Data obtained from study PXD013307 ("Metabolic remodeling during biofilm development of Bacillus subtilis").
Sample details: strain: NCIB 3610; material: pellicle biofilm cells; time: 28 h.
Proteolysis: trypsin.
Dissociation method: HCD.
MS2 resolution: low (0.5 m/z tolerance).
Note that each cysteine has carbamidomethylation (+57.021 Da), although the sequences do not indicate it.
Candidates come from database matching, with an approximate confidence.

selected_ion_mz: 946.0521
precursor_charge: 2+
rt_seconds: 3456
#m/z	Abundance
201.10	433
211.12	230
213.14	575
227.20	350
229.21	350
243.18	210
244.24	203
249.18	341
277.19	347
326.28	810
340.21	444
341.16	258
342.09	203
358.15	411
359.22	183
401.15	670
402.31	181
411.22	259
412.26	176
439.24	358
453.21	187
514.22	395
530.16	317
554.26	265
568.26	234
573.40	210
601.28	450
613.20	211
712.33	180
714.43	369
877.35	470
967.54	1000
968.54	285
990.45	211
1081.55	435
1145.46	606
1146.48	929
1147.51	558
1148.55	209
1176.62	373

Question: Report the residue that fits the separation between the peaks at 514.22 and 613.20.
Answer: gap=98.98; residue=valine (V); residue mass=99.07

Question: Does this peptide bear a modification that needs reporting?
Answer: No, none to report.

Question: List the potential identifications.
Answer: VLLILEENPSAVVLPER (confidence 99%)

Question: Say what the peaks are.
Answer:
  213.14 b(2)
  326.28 b(3)
  401.15 y(3)
  402.31 y(3) isotope
  411.22 a(4)
  439.24 b(4)
  514.22 y(4)
  613.20 y(5)
  712.33 y(6)
  967.54 y(9)
  968.54 y(9) isotope
  1081.55 y(10)